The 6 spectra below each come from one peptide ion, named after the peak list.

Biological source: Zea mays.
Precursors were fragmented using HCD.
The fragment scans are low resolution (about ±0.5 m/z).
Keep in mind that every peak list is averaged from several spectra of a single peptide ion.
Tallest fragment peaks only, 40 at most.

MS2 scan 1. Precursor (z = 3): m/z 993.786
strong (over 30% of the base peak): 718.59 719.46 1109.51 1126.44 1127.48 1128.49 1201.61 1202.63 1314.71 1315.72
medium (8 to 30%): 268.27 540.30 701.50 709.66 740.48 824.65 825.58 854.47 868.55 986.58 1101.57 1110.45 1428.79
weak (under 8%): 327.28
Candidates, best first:
#1 C[Carbamidomethyl]QNHPAC[Carbamidomethyl]SGNPETVIITDMNYYPVAK [0.90]
Labelled peaks:
y6	740.48
y7	854.47
y10	1201.61
y11	1314.71
b4	540.30
b7	868.55
b10	1126.44
b10-NH3	1109.51
b13-H2O++	718.59
b15-H2O++	824.65
b10-NH3 isotope	1110.45
b10 isotope	1127.48
y11 isotope	1315.72

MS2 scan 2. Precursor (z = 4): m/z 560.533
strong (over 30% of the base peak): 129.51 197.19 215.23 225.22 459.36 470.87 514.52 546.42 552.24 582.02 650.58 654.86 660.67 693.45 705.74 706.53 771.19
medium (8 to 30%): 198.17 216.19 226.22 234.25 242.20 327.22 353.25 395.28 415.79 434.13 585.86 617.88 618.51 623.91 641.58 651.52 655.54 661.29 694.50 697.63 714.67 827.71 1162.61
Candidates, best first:
#1 ELQNTLIQHGSSTHFSPQSK [0.99]
Labelled peaks:
y2	234.25
y4	459.36
y5	546.42
y6	693.45
y7++	415.79
y11	1162.61
y11++	582.02
y12++	650.58
y12+++	434.13
y13++	714.67
y14++	771.19
y14+++	514.52
y15++	827.71
y15+++	552.24
y16+++	585.86
y17+++	623.91
b12++	654.86
b13++	705.74
y12-H2O++	641.58
b2-H2O	225.22
b3-H2O	353.25
a2	215.23
y6 isotope	694.50

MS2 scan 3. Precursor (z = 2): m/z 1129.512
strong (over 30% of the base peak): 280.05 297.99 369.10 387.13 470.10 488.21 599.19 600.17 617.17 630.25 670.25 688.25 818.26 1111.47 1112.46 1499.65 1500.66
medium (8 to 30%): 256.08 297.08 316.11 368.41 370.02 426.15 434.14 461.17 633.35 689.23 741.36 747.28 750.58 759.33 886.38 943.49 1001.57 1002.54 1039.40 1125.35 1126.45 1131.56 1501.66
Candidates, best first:
#1 [Acetyl]-ATTATEAAPAQEQQANGN[Deamidated]GEQK [0.85]
#2 other [0.15]
Labelled peaks:
y4	461.17
y6	633.35
y7	747.28
y8	818.26
y14	1499.65
y14++	750.58
y17++	886.38
b3	316.11
b4	387.13
b5	488.21
b6	617.17
b7	688.25
b8	759.33
b4-H2O	369.10
b5-H2O	470.10
b6-H2O	599.19
b7-H2O	670.25
b8-H2O or y14-H2O++	741.36
b4-H2O isotope	370.02
b6-H2O isotope	600.17
b7 isotope	689.23
y14 isotope	1500.66

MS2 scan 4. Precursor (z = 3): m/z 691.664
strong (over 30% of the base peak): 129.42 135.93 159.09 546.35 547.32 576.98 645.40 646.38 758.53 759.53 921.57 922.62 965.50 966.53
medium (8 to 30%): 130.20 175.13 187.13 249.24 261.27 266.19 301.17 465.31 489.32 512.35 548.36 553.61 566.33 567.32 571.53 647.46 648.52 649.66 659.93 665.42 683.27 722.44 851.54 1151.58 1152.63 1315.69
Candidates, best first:
#1 AGHAGATVGEN[Deamidated]WYIVGGGNNK [0.95]
Labelled peaks:
y2	261.27
y5	489.32
y6	546.35
y7	645.40
y8	758.53
y9	921.57
b3	266.19
b6	465.31
b7	566.33
b8	665.42
b9	722.44
b10	851.54
b11	966.53
b12	1152.63
b12++	576.98
b13	1315.69
imm W	159.09
y6 isotope	547.32

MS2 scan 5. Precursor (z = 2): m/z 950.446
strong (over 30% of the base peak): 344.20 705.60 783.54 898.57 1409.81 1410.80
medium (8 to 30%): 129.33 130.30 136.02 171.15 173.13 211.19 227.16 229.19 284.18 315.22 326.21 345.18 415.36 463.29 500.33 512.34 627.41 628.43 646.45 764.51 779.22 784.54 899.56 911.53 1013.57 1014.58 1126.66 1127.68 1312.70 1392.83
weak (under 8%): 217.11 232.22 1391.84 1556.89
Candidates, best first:
#1 DPMFPWLDDHFPVAGR [0.99]
Labelled peaks:
y2	232.22
y6	646.45
y7	783.54
y8	898.57
y9	1013.57
y10	1126.66
y11	1312.70
y12	1409.81
y12++	705.60
y13	1556.89
y13++	779.22
b3	344.20
y12-H2O	1391.84
y12-NH3	1392.83
b3-H2O	326.21
a4	463.29
y7 isotope	784.54
y8 isotope	899.56
y9 isotope	1014.58
y10 isotope	1127.68
y12 isotope	1410.80

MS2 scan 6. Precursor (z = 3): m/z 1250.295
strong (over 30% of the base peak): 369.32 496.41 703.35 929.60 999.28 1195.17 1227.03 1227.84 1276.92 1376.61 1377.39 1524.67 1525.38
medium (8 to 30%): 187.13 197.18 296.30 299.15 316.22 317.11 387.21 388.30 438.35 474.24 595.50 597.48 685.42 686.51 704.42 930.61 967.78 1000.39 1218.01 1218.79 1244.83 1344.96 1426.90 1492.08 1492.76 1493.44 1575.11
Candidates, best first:
#1 DVTASQTPVVAEVPSGTIPSLTHM[Oxidation]EQQPEINITSR [0.90]
Labelled peaks:
y8	929.60
y17++	999.28
y22++	1227.03
y25++	1376.61
b3	316.22
b4	387.21
b5	474.24
b2-H2O	197.18
b4-H2O	369.32
a2	187.13
y6-H2O or b7-H2O	685.42
y6 or b7	703.35
b24++ or y22-H2O++	1218.01
y8 isotope	930.61